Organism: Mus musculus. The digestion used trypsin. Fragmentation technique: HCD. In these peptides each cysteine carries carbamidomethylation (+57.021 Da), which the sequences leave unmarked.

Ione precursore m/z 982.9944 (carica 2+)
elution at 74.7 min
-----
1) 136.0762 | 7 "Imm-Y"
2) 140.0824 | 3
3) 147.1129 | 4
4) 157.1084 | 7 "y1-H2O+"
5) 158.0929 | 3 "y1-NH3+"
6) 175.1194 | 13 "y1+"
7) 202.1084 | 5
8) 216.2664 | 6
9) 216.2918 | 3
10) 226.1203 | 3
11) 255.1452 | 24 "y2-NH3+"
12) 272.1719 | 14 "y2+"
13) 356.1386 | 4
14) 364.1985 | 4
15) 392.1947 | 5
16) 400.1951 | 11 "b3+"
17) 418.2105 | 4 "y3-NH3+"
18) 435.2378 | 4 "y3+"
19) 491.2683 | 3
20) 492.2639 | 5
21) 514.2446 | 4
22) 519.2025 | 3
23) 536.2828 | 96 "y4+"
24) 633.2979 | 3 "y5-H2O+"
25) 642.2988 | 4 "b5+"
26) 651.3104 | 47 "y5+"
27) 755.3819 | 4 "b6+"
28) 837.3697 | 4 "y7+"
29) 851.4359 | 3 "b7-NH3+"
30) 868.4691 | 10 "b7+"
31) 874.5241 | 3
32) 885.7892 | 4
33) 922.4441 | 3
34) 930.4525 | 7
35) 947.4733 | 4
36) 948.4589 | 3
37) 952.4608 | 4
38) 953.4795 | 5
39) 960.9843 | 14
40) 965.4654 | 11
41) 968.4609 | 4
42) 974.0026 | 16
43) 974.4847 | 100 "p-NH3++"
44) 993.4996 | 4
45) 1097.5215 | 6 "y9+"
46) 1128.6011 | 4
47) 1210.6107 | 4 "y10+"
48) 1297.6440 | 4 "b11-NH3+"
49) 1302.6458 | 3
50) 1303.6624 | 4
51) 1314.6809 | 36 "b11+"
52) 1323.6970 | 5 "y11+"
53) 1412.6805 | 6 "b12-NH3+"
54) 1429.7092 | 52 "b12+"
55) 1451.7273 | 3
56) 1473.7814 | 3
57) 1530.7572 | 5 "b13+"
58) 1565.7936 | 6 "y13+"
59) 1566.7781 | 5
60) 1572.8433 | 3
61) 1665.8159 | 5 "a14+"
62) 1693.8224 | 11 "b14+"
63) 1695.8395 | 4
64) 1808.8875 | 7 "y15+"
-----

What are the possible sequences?
RNENQLIIFADDTYPR (secure)